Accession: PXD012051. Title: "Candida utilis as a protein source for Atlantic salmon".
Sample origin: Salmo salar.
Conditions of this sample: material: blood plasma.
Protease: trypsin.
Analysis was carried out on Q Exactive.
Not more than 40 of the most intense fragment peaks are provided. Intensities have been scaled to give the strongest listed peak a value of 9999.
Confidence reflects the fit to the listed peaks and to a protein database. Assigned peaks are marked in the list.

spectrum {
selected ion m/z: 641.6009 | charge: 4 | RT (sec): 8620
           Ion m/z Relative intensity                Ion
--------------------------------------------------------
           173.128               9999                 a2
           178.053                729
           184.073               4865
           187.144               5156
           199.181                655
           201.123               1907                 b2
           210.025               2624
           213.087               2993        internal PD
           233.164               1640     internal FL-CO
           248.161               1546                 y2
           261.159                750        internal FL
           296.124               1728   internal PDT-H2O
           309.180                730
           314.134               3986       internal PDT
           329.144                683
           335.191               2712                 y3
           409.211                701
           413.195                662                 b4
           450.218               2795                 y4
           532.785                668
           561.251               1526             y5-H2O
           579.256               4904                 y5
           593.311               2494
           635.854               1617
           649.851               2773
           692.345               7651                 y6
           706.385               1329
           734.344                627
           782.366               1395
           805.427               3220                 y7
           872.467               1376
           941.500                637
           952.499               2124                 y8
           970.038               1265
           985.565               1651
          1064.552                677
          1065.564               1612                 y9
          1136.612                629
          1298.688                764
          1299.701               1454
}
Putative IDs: {"SLPDTIMLNRPFLLFILEDSTK": "90%"}
Mods: none; Precursor mass error: -0.9 ppm; Share of listed intensity explained: 59%; Backbone bonds with an ion: 10 of 21; Source protein: Alpha-1-antitrypsin homolog (LOC106608112, A0A1S3SAE4); Protein's organism: Salmo salar; Observed mass: 2562.374 Da; Termini: one end was not made by the enzyme; Order taken from the database: S1-L2, P3-D4, T5-L13, T21-K22